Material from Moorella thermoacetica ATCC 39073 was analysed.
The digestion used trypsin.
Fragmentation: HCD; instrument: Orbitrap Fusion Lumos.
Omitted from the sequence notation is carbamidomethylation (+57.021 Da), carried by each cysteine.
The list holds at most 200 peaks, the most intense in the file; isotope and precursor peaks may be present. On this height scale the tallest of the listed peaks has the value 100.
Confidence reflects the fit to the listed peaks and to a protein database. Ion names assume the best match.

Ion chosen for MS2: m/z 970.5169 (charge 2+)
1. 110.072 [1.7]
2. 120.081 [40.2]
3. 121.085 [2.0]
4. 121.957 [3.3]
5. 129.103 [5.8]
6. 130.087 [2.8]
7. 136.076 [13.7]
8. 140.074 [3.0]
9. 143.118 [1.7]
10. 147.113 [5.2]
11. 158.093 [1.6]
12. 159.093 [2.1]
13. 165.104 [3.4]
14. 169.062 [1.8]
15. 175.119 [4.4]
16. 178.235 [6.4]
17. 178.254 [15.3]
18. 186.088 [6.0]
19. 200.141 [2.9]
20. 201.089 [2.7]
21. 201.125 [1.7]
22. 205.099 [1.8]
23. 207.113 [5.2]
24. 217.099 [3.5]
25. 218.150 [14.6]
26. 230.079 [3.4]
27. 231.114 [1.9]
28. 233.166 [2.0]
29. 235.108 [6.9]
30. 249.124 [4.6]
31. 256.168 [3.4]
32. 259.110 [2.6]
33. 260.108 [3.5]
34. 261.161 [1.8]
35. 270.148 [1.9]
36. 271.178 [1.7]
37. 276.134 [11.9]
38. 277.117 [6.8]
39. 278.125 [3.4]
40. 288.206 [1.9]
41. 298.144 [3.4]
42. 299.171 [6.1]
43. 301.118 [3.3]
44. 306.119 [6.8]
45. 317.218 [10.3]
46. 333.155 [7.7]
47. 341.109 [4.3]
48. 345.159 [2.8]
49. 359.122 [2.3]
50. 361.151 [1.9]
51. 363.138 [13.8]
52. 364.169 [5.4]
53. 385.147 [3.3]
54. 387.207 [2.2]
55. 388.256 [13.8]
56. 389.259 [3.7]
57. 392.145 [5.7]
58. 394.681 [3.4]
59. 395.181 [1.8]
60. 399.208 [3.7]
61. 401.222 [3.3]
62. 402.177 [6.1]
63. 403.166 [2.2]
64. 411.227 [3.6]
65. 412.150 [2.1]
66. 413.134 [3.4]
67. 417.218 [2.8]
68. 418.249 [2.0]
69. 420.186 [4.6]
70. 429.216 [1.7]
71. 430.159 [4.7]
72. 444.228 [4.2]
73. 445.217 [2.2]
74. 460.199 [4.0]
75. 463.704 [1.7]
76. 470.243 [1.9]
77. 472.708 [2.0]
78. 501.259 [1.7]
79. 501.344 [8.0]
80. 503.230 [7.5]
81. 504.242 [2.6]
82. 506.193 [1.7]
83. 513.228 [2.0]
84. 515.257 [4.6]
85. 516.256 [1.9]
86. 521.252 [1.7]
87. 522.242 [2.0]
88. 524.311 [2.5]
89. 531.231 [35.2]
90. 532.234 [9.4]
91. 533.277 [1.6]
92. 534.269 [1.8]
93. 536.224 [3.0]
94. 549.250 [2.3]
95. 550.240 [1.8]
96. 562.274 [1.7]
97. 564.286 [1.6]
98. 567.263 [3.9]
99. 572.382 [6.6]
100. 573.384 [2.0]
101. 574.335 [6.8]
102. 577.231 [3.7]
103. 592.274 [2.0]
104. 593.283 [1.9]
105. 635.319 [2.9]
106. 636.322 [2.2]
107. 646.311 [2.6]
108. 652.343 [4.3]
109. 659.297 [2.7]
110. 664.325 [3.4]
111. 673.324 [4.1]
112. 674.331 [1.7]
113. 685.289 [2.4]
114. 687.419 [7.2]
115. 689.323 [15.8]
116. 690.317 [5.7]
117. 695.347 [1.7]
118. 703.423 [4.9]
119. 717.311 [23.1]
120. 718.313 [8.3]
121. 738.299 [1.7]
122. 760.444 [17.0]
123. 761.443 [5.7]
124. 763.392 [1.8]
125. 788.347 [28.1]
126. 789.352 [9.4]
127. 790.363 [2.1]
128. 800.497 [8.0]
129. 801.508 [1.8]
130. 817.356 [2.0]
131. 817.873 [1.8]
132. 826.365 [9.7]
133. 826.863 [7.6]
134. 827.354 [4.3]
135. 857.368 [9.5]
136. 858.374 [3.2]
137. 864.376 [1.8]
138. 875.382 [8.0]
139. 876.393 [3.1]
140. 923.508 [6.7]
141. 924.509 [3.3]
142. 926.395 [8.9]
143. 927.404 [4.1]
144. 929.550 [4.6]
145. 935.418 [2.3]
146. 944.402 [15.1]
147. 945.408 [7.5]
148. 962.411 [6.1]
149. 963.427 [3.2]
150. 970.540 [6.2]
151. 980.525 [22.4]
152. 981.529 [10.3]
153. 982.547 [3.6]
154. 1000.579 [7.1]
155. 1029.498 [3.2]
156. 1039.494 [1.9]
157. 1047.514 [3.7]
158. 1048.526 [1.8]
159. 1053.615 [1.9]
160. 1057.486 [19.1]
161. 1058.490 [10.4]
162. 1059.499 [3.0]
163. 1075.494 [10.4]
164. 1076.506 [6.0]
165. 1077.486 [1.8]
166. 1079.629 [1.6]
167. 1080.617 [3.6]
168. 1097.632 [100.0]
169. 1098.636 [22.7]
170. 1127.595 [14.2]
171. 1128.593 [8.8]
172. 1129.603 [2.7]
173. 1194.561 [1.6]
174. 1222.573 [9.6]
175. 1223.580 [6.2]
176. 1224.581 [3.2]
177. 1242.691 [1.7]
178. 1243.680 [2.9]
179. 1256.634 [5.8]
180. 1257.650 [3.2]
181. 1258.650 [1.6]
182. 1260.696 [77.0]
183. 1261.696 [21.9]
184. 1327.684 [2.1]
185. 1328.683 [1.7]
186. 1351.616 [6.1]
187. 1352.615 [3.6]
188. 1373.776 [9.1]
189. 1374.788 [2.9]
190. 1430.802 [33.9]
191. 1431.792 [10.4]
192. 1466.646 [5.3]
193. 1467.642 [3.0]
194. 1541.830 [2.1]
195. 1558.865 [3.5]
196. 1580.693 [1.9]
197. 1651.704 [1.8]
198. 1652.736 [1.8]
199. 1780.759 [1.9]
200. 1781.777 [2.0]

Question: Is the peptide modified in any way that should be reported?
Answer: None.

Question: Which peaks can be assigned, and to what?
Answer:
120.081: imm(F)
121.085: imm(F) 13C
136.076: imm(Y)
158.093: y1-NH3
175.119: y1
207.113: a2
217.099: b2-H2O
235.108: b2
271.178: y2-NH3
288.206: y2
299.171: QGI internal
333.155: FQG internal
364.169: b3-H2O
411.227: PAEI internal
420.186: SFQG internal
524.311: PAEII internal
549.250: b5-H2O
550.240: b5-NH3
567.263: b5
574.335: y5
687.419: y6
800.497: y7
826.365: b7-NH3
929.550: y8
1000.579: y9
1079.629: y10-H2O
1080.617: y10-NH3
1097.632: y10
1098.636: y10 13C
1242.691: y11-H2O
1243.680: y11-NH3
1260.696: y11
1261.696: y11 13C
1373.776: y12
1374.788: y12 13C
1430.802: y13
1541.830: y14-NH3
1558.865: y14

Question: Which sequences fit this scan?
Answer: FSFQGIYPAEIIANTLR
Confidence: confident
Other contenders: nothing close

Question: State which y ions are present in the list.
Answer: y1, y2, y5, y6, y7, y8, y9, y10, y11, y12, y13 and y14.

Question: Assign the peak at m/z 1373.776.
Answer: The signal at m/z 1373.776 corresponds to y12, namely the last 12 residues (IYPAEIIANTLR), charge 1+.

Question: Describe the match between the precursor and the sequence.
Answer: The calculated m/z is 970.5175, so the error is -0.6 ppm.

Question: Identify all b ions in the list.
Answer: b2 and b5.